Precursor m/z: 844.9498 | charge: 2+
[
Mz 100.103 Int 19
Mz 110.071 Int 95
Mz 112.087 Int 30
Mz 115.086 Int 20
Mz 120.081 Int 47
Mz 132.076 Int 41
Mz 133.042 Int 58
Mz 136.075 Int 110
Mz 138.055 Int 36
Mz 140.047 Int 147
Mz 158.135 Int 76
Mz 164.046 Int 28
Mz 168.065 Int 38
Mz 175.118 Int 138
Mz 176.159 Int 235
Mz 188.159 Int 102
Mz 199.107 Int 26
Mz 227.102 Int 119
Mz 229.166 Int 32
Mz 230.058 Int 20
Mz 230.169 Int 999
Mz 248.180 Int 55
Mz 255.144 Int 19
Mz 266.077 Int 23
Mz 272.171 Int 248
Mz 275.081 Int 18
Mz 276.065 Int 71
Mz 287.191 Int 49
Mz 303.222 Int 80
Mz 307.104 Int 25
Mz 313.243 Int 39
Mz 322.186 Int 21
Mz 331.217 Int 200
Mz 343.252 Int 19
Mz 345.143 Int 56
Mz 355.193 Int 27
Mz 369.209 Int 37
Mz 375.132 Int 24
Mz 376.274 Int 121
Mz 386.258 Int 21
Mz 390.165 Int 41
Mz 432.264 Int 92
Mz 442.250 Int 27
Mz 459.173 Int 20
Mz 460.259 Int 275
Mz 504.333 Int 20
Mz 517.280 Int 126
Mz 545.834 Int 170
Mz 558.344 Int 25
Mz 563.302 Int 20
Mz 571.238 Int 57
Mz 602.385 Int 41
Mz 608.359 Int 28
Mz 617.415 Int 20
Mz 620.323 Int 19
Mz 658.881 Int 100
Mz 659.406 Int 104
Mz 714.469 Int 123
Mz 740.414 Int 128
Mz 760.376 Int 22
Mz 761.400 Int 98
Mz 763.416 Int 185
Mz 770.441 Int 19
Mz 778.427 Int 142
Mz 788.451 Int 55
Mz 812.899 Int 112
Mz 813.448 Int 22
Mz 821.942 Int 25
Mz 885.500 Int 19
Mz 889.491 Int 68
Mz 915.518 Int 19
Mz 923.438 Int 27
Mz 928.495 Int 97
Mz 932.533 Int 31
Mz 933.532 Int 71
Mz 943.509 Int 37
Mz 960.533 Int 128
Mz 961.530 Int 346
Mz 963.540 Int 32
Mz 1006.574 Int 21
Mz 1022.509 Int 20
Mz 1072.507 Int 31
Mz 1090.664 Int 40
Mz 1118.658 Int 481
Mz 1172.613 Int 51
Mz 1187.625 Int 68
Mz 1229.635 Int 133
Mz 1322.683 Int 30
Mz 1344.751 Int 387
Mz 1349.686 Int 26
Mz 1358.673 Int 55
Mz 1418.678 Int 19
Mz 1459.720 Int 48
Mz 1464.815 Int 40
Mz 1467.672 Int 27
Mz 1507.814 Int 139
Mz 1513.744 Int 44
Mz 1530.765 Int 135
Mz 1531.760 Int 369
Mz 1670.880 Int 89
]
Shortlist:
1. [TMT6plex]-TEGPFK[TMT6plex]PEYY | confident, 99%
PTMs: a TMT 6/10/11-plex tag on the N-terminus and a TMT 6/10/11-plex tag on K6
Calculated mass: 1687.8863 Da
Backbone bonds with an ion: 8 of 9
Protein: Adenosylhomocysteinase (NEMVEDRAFT_v1g234207, A7RME1)
Taxon: Nematostella vectensis
Precursor neutral mass: 1687.885 Da
Order taken from the database: P4-F5
Peak identities: 120.08 -> immonium F; 136.08 -> immonium Y; 230.17 -> intact tag; 303.22 -> a(1); 331.22 -> b(1); 345.14 -> y(2); 390.17 -> internal PEY; 432.26 -> a(2); 442.25 -> b(2)-H2O; 460.26 -> b(2); 517.28 -> b(3); 571.24 -> y(4); 602.39 -> internal PFK[TMT6plex]; 608.36 -> b(7)^2+; 659.41 -> internal GPFK[TMT6plex]; 761.40 -> b(5); 928.50 -> y(5); 1090.66 -> a(6); 1118.66 -> b(6); 1172.61 -> y(7); 1229.64 -> y(8); 1344.75 -> b(8); 1358.67 -> y(9); 1507.81 -> b(9)

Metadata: This one is from Nematostella vectensis. Digestion enzyme: trypsin. The spectra were recorded on Q Exactive.